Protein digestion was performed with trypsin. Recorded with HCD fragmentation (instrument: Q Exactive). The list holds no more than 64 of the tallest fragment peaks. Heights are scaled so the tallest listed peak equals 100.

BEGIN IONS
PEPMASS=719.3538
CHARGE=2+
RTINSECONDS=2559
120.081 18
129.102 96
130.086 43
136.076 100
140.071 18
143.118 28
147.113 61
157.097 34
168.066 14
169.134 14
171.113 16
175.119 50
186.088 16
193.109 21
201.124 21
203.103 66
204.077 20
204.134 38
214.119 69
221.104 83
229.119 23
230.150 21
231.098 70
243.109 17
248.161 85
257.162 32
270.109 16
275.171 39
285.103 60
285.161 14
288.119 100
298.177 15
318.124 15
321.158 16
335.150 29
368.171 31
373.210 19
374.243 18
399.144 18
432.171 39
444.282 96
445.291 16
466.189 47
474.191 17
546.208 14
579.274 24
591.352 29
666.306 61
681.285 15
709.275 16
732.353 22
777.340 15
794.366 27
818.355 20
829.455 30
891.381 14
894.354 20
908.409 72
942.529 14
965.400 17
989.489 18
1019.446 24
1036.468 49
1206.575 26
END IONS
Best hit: M[+15.9949]HFLGSEM[+15.9949]VVAGK (0.90); else VGGAYC[+57.0215]THFPVTK with an M+1 precursor (0.05)
Mods: oxidation on M1 and oxidation on M8
Molecular formula: C62H100N16O19S2
Monoisotopic mass: 1436.6792 Da
Precursor error: +9.6 ppm
Bond coverage: 8 of 12
Measured neutral mass: 1436.693 Da
Assigned peaks, assuming the first: 120.08 [imm. F], 129.10 [y1-H2O], 130.09 [y1-NH3], 147.11 [y1], 204.13 [y2], 221.10 [b2-CH4SO], 257.16 [y3-H2O], 275.17 [y3], 285.10 [b2], 368.17 [b3-CH4SO], 374.24 [y4], 432.17 [b3], 474.19 [b8-H2O 2+], 732.35 [y7-NH3], 818.36 [b7], 942.53 [y10-CH4SO], 965.40 [b8], 989.49 [y10-NH3]
Apparently also in the isolation window: TEGLQNQSIMC[+57.0215]R, 2+, precursor 718.83. Ions: 175.12 [y1], 231.10 [b2], 288.12 [b3], 335.15 [y2], 466.19 [y3], 579.27 [y4], 666.31 [y5], 794.37 [y6], 908.41 [y7], 1036.47 [y8], 1206.58 [y10]